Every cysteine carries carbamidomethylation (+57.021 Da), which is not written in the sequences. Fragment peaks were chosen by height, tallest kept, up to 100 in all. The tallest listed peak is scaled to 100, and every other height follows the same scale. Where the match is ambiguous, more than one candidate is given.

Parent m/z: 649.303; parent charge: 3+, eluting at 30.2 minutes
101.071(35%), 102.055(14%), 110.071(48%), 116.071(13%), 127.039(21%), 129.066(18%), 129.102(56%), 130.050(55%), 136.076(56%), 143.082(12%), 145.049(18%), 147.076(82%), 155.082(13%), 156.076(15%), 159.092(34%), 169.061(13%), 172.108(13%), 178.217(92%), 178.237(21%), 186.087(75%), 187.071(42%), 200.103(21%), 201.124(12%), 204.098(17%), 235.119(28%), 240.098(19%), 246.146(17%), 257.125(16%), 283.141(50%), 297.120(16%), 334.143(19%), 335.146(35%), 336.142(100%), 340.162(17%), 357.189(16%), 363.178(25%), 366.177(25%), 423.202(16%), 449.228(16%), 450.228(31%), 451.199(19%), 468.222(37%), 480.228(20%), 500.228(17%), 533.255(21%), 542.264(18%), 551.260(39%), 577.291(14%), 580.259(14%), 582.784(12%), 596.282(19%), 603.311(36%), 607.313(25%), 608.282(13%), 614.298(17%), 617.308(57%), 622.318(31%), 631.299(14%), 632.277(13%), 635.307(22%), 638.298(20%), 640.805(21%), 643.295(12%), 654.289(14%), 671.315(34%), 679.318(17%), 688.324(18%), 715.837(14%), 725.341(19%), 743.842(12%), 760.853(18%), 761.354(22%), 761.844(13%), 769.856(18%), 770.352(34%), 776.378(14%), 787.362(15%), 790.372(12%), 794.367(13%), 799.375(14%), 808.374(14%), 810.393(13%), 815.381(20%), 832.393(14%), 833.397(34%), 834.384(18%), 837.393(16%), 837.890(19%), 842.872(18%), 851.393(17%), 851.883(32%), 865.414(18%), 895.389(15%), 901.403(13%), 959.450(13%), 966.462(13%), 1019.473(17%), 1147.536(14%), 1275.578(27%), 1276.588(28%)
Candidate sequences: {"TSPHQPGQWQQPGQGQQG": "high"}
Modifications: none
Calculated monoisotopic mass: 1944.8827 Da
Matched intensity: 24%
Cleavages seen: 7 of 17
Neutral mass: 1944.887 Da
Order not fixed by the main ion series: T1-H4, P6-Q8, P12-Q16, Q17-G18
Ions assigned:
101.071,immonium Q
110.071,immonium H
159.092,immonium W
186.087,y2-H2O
187.071,y2-NH3
204.098,y2
423.202,b4
533.255,b5-H2O
551.260,b5
638.298,b11^2+
643.295,precursor-H2O^3+
654.289,y7-NH3
671.315,y7
770.352,b14-H2O^2+
799.375,y8
815.381,b8-H2O
833.397,b8
1019.473,b9
1147.536,b10
1275.578,b11
1276.588,b11 iso1

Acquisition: Species in the dataset: Hordeum vulgare subsp. vulgare and Komagataella phaffii. Proteolytic digestion was not part of the sample preparation. Run on Orbitrap Fusion Lumos, fragmented with HCD.